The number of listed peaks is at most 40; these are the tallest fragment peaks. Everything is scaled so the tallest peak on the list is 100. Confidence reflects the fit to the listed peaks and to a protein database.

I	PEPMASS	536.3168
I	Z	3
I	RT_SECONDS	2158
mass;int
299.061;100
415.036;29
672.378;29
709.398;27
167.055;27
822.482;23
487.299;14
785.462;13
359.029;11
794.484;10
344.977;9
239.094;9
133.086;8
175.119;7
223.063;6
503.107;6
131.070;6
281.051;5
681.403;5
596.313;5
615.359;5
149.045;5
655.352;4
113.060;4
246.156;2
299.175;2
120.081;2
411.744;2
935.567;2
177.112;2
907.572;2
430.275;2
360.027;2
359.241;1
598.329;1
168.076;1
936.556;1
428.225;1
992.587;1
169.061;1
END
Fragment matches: 175.12 [y1], 246.16 [y2], 359.24 [y3], 411.74 [b8++], 428.23 [b4], 430.28 [y4], 487.30 [y5], 596.31 [b6], 598.33 [y6-NH3], 615.36 [y6], 655.35 [y7-NH3], 672.38 [y7], 681.40 [b14++], 709.40 [b7], 785.46 [y8], 794.48 [a8], 822.48 [b8], 907.57 [a9], 935.57 [b9], 992.59 [b10]
Best hit: AAERPAIIIGQGALAR (99%)
Precursor error: -1.8 ppm
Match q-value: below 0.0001
Protein match: NADH-quinone oxidoreductase (nuoG, A0A0H3C8S6)
Protein positions: 436-451
Species: Caulobacter vibrioides
Observed mass: 1605.929 Da
Residues the ladder does not order: A1-R4, P5-A6

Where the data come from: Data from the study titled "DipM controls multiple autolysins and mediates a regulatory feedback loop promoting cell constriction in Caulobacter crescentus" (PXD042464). Biological source: Caulobacter vibrioides. Recorded for this sample: strain: NA1000 derivative; material: cells; extract: anti-FLAG co-immunoprecipitation after formaldehyde crosslinking. The proteins underwent trypsin digestion. Setup: Q Exactive Plus, HCD.